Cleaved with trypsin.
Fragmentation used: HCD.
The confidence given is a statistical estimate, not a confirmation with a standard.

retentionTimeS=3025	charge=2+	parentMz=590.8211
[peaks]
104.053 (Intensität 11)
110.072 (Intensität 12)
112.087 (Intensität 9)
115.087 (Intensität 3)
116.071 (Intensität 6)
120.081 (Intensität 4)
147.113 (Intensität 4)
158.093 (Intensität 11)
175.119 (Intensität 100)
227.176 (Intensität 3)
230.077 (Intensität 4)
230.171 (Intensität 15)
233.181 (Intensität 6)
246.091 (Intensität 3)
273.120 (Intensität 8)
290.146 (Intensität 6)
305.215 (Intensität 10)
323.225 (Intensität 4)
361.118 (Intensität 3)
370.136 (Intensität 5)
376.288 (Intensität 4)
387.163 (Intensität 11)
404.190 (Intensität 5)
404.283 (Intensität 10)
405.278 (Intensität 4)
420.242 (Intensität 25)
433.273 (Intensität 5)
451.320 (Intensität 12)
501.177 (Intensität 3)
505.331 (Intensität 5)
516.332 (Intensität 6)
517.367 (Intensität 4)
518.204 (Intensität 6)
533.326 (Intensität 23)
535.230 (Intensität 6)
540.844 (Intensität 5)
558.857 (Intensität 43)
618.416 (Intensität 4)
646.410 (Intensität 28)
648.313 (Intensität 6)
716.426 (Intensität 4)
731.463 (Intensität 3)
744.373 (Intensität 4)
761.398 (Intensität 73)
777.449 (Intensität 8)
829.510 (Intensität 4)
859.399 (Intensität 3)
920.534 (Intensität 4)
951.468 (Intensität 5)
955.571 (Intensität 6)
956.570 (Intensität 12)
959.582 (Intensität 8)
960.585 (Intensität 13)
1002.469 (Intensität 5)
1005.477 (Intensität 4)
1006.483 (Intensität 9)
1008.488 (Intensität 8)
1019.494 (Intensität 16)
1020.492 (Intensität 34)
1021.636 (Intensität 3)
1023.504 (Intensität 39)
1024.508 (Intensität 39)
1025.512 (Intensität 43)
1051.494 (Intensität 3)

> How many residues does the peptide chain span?
Length: 7 residues.

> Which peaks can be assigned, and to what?
104.053 M immonium, 112.087 R-NH3 immonium, 158.093 y1-NH3, 175.119 y1, 227.176 int LL, 230.077 int ND, 246.091 int MN, 273.120 y2-NH3, 290.146 y2, 305.215 whole tag, 361.118 int MND, 387.163 y3-NH3, 404.190 y3, 420.242 b1, 505.331 a2, 518.204 y4-NH3, 533.326 b2, 535.230 y4, 618.416 a3, 646.410 b3, 648.313 y5, 744.373 y6-NH3, 761.398 y6, 777.449 b4

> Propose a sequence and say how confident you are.
[TMTpro]-DLLMNDR - 0.99

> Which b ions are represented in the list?
b1, b2, b3 and b4.

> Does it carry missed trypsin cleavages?
None present.

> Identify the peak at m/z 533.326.
m/z: 533.326 | Ion: b2 | Description: the first 2 residues (DL), charge 1+

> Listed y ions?
y1, y2, y3, y4, y5 and y6.